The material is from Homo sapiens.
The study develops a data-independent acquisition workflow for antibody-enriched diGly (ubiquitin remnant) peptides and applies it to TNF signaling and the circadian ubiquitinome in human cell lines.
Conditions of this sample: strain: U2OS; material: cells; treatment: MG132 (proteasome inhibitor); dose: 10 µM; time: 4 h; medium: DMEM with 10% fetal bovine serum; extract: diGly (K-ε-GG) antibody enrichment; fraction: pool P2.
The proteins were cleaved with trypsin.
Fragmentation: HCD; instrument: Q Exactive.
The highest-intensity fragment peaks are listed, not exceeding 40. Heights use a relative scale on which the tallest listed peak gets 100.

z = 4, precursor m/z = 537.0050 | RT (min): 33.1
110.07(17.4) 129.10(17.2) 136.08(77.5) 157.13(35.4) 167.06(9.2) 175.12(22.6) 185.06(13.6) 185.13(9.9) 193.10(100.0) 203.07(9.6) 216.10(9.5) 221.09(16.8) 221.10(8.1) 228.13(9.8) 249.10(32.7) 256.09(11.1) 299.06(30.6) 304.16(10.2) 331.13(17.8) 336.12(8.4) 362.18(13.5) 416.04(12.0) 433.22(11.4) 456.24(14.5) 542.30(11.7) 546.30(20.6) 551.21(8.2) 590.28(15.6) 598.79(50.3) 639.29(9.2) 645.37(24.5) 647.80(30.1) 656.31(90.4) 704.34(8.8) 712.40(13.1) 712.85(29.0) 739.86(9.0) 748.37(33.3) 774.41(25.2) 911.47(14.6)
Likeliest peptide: GYDSAGVAIDGNNHEVK(+114.04)ER (prob. 0.99)
Monoisotopic mass: 2143.9883 Da
Precursor mass error: +1.2 ppm
Bonds covered: 13 of 18
Source protein: Glutamine--fructose-6-phosphate aminotransferase [isomerizing] 2 (GFPT2, O94808)
Species: Homo sapiens
Precursor neutral mass: 2143.991 Da
What each peak is: y1 at 175.12, y2 at 304.16, y3 at 546.30, y4 at 645.37, y5 at 774.41, y6 at 911.47, y6++ at 456.24, y9++ at 598.79, y10++ at 656.31, y11++ at 712.85, y12++ at 748.37, b2 at 221.09, b3 at 336.12, b6 at 551.21, y9-NH3++ at 590.28, y10-NH3++ at 647.80, y11-NH3++ at 704.34, y12-NH3++ at 739.86, a2 at 193.10, internal AI-CO at 157.13, internal DS-H2O at 185.06, internal AI at 185.13, internal DS at 203.07, internal SAG at 216.10, internal AGV at 228.13, internal DSAG at 331.13, imm H at 110.07, imm Y at 136.08